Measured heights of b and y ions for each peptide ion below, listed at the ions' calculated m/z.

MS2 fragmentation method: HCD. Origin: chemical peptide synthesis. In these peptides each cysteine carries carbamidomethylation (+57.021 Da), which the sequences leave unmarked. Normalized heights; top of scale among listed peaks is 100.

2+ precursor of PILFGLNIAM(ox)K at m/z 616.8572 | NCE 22
147.113	11	y1
211.144	79	b2
294.148	11	y2
324.228	37	b3
365.185	21	y3
471.297	16	b4
478.269	11	y4
511.789	100	y9^2+
528.318	11	b5
568.331	11	y10^2+
592.312	11	y5
641.402	5	b6
705.396	16	y6
762.418	26	y7
868.529	11	b8
909.486	47	y8
1022.570	74	y9
1135.654	11	y10

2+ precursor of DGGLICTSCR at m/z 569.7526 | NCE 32
173.056	7	b2
175.119	7	y1
230.077	58	b3
335.150	2	y2
342.134	3	y5^2+
343.161	34	b4
398.676	5	y6^2+
422.182	8	y3
456.245	4	b5
523.229	23	y4
683.260	100	y5
796.344	68	y6
909.428	5	y7
966.450	2	y8

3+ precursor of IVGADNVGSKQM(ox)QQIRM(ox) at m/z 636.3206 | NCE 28
166.053	2	y1
213.160	18	b2
270.181	4	b3
322.154	2	y2
341.218	1	b4
435.238	1	y3
591.292	2	y9^2+
619.803	17	y10^2+
669.337	5	y11^2+
691.356	1	y5
726.358	8	y12^2+
783.872	12	y13^2+
819.390	5	y14^2+
838.391	1	y6
847.901	100	y15^2+
897.435	15	y16^2+
966.450	2	y7

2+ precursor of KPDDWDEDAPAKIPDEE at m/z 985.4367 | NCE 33
148.060	3	y1
226.155	8	b2
277.103	8	y2
341.182	4	b3
392.130	9	y3
456.209	7	b4
489.183	100	y4
585.241	2	b10^2+
602.267	15	y5
642.288	4	b5
684.807	2	b12^2+
730.362	3	y6
741.349	12	b13^2+
757.315	9	b6
789.875	1	b14^2+
847.389	2	b15^2+
886.358	6	b7
898.452	6	y8
921.389	1	y16^2+
969.489	3	y9
1001.385	19	b8
1072.422	36	b9
1213.558	1	y11
1240.512	20	b11
1328.585	2	y12
1368.607	13	b12
1481.691	16	b13
1514.665	1	y13

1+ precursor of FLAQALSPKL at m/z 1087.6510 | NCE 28
260.197	21	y2
261.160	18	b2
332.197	20	b3
357.250	65	y3
444.282	100	y4
460.255	28	b4
531.293	57	b5
557.366	40	y5
628.403	44	y6
644.377	46	b6
731.409	66	b7
756.461	29	y7
827.499	32	y8
828.461	5	b8
956.556	14	b9

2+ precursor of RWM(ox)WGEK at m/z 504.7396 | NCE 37
147.113	100	y1
276.155	12	y2
333.177	29	y3
343.188	16	b2
367.166	4	b5^2+
490.223	30	b3
519.256	15	y4
666.292	1	y5
676.302	6	b4
733.324	27	b5
852.371	1	y6
862.366	16	b6

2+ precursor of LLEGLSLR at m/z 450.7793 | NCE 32
175.119	9	y1
227.175	18	b2
288.203	3	y2
375.235	9	y3
488.319	4	y4
545.341	41	y5
674.383	100	y6
787.467	19	y7

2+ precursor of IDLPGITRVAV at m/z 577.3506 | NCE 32
118.086	1	y1
189.123	2	y2
229.118	31	b2
342.202	4	b3
406.753	69	y8^2+
444.293	2	y4
463.295	6	y9^2+
545.341	13	y5
658.425	7	y6
715.446	34	y7
812.499	100	y8
925.583	6	y9
1040.610	6	y10